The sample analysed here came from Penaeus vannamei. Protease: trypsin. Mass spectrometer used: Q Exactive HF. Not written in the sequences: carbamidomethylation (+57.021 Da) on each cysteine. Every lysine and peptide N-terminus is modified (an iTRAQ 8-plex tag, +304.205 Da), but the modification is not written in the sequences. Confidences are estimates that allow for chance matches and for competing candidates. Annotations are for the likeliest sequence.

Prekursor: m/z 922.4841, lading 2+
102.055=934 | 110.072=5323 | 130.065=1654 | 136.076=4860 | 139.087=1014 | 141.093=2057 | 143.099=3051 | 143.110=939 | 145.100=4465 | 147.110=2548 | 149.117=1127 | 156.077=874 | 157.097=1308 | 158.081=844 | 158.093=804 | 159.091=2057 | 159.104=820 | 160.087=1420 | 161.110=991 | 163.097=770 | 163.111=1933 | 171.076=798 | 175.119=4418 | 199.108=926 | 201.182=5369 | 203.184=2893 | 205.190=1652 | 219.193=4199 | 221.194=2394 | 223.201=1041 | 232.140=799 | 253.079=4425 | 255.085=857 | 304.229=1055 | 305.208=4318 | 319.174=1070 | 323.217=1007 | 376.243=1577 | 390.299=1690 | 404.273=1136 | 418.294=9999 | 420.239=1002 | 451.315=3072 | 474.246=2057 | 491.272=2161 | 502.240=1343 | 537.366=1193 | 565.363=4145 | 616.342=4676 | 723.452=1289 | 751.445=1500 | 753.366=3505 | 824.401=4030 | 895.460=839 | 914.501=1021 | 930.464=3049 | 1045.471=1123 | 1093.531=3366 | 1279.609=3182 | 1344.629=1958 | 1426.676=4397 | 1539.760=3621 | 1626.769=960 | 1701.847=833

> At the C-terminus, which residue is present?
That is arginine (R).

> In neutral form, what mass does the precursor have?
Evaluating 2 × (m/z − 1.00728) gives 1842.954 Da.

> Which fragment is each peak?
y1 +R 175.119; y2 +G 232.140; y3 +S 319.174; y6 +PTV 616.342; y9 +GQE 930.464; y10 +Y 1093.531; y11 +W 1279.609; y12 +F 1426.676; b1 +L 418.294; b2 +F 565.363; b3 +W 751.445; b4 +Y 914.501; y1-NH3 158.093; a1 390.299; a2 537.366; a3 723.452; imm(E) 102.055; imm(Y) 136.076; imm(W) 159.091

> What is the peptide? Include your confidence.
1. LFWYGQEPTVSGR [99%]

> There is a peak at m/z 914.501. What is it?
Peak m/z 914.501 -> b4: the first 4 residues (LFWY), charge 1+.

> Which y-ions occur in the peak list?
y1, y2, y3, y6, y9, y10, y11 and y12.